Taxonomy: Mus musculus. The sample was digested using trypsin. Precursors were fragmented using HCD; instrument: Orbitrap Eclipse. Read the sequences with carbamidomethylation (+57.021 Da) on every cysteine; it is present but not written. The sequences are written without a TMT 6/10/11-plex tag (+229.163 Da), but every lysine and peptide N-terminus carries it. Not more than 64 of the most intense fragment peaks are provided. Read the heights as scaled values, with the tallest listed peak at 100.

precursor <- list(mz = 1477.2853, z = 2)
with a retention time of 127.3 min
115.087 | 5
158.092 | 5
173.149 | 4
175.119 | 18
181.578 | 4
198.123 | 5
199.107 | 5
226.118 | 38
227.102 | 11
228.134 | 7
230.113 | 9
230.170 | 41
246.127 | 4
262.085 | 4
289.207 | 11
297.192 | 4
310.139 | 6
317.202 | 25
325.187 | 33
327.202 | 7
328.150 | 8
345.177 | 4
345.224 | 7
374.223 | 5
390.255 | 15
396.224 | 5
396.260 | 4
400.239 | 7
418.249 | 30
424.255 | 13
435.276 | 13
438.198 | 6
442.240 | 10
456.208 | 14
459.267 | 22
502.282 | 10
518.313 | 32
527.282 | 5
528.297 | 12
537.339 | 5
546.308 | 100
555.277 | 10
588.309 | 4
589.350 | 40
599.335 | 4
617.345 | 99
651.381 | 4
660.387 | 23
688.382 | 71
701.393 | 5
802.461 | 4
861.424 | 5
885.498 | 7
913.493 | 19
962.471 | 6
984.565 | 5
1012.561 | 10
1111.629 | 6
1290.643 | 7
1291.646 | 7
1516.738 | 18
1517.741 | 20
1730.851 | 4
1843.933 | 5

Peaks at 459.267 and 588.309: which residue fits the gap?
Measured gap 129.042 versus residue mass 129.043: a match to glutamate (E).

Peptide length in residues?
Length: 25 residues.

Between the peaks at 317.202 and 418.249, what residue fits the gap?
Subtraction gives 101.047, which matches the residue mass of threonine (T) (101.048).

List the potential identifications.
STQAAPQVVLNVPETQVTCLENGLR, near certain

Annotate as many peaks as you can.
158.092 [y1-NH3]; 175.119 [y1]; 198.123 [int. PQ-CO]; 199.107 [int. PE-CO]; 226.118 [int. PQ]; 227.102 [int. PE]; 228.134 [int. QV]; 230.113 [int. TQ]; 230.170 [tag ion]; 262.085 [int. TC]; 289.207 [a1]; 310.139 [int. PET-H2O]; 317.202 [b1]; 325.187 [int. PQV]; 327.202 [int. QVV]; 328.150 [int. PET]; 345.224 [y3]; 390.255 [a2]; 396.224 [int. APQV]; 400.239 [b2-H2O]; 418.249 [b2]; 424.255 [int. PQVV]; 442.240 [y4-NH3]; 456.208 [int. PETQ]; 459.267 [y4]; 518.313 [a3]; 528.297 [b3-H2O]; 537.339 [int. PQVVL]; 546.308 [b3]; 555.277 [int. PETQV]; 588.309 [y5]; 589.350 [a4]; 599.335 [b4-H2O]; 617.345 [b4]; 651.381 [int. PQVVLN]; 660.387 [a5]; 688.382 [b5]; 701.393 [y6]; 861.424 [y7]; 885.498 [a7]; 913.493 [b7]; 962.471 [y8]; 984.565 [a8]; 1012.561 [b8]; 1111.629 [b9]; 1290.643 [y11]; 1291.646 [y11 M+1]; 1516.738 [y13]; 1517.741 [y13 M+1]

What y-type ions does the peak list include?
y1, y3, y4, y5, y6, y7, y8, y11 and y13.

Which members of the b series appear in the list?
b1, b2, b3, b4, b5, b7, b8 and b9.

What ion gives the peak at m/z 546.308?
m/z 546.308 is identified as b3, representing the first 3 residues (STQ), charge 1+.

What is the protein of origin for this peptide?
Mitochondrial-processing peptidase subunit beta (Pmpcb, Q9CXT8), residues 44 to 68.